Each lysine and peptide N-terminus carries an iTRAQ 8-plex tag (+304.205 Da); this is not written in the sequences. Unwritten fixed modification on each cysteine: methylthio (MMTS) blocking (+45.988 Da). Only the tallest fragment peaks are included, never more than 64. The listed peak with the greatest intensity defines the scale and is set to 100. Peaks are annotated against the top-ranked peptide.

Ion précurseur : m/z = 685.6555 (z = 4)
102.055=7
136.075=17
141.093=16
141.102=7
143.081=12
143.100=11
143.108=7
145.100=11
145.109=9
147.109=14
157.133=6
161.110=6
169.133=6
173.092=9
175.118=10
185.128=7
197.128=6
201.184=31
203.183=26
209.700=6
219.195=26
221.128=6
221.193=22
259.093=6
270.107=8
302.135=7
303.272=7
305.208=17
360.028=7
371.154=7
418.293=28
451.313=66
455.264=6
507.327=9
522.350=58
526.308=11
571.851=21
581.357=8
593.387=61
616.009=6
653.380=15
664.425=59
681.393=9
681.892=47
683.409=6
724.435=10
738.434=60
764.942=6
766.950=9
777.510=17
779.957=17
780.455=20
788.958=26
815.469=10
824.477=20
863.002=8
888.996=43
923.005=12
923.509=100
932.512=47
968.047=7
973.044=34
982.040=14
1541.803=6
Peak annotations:
- immonium E, 102.055
- immonium Y, 136.075
- internal AA, 143.081
- internal IA-CO, 157.133
- internal TA, 173.092
- internal IA, 185.128
- internal TAE, 302.135
- intact tag, 305.208
- b1, 418.293
- y1, 451.313
- b3(2+), 507.327
- y2, 522.350
- b4(2+), 571.851
- b2, 581.357
- y3, 593.387
- b5(2+), 653.380
- y4, 664.425
- precursor-NH3(4+), 681.393
- b6(2+), 681.892
- b7(2+), 738.434
- y5, 777.510
- b8-H2O(2+), 779.957
- b8-H2O(2+) M+1, 780.455
- b8(2+), 788.958
- b9-H2O(2+), 815.469
- b9(2+), 824.477
- b10(2+), 888.996
- b11-H2O(2+), 923.509
- b11(2+), 932.512
- b12-H2O(2+), 973.044
- b12(2+), 982.040
Call: IYKEYGITAESVIAAAK
Probability correct: 0.99
Close rivals: n/a
Monoisotopic mass: 2738.5986 Da
Mass error: -2.1 ppm
Matched intensity: 72%
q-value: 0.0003

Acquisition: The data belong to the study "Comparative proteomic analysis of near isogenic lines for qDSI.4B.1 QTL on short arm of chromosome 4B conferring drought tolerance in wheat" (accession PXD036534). The sample material stems from Triticum aestivum. Experimental condition: strain: near-isogenic line pair qDSI.4B.1-8; material: flag leaf; time: 7 days after anthesis; fraction: 8. The digest was prepared with trypsin. Instrument | Q Exactive HF.